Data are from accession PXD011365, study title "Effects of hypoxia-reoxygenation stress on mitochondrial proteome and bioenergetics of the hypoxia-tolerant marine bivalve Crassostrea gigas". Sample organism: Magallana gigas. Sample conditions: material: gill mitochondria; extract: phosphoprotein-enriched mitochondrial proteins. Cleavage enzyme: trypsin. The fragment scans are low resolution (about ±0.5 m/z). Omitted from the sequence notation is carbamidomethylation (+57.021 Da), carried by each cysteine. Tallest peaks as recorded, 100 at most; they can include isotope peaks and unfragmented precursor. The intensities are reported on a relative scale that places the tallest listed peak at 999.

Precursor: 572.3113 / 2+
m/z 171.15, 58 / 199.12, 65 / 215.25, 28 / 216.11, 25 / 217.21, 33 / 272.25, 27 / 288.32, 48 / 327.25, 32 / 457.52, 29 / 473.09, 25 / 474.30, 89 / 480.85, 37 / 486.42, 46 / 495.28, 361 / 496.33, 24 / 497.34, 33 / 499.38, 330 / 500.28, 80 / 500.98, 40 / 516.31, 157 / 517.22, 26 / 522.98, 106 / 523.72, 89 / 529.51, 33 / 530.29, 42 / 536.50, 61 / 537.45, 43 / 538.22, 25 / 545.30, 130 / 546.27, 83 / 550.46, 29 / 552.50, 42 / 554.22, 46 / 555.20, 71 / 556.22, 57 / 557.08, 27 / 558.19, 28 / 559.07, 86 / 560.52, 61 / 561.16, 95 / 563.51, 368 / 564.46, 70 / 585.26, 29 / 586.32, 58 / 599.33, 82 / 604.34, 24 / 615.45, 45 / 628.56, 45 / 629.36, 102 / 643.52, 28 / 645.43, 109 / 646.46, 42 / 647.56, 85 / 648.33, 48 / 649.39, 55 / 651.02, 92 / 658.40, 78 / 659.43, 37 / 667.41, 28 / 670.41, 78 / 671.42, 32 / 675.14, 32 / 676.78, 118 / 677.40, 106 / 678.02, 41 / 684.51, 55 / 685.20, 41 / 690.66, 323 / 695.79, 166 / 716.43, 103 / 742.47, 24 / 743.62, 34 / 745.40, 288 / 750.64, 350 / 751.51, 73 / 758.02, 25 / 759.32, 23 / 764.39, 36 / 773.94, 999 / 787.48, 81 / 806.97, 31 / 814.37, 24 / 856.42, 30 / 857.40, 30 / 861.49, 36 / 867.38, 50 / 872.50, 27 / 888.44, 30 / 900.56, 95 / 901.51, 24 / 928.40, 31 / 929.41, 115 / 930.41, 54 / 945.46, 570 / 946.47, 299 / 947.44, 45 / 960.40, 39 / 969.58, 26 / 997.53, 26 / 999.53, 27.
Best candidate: VVGDDIAWLR (firm, 99%)
Modified residues: none; Chemical formula: C52H82N14O15; Calculated mass: 1142.6084 Da; Precursor error: -0.3 ppm; Explained intensity: 24%; Bonds covered: 8 of 9; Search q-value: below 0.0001; Precursor neutral mass: 1142.608 Da; Residues the ladder does not order: none
Peak annotations: 171.15 is a2, 199.12 is b2, 288.32 is y2, 474.30 is y3, 522.98 is y9^2, 545.30 is y4, 563.51 is parent-H2O^2, 599.33 is b6, 658.40 is y5, 659.43 is y5 iso1, 670.41 is b7, 671.42 is b7 iso1, 856.42 is b8, 888.44 is y7, 945.46 is y8, 946.47 is y8 iso1, 969.58 is b9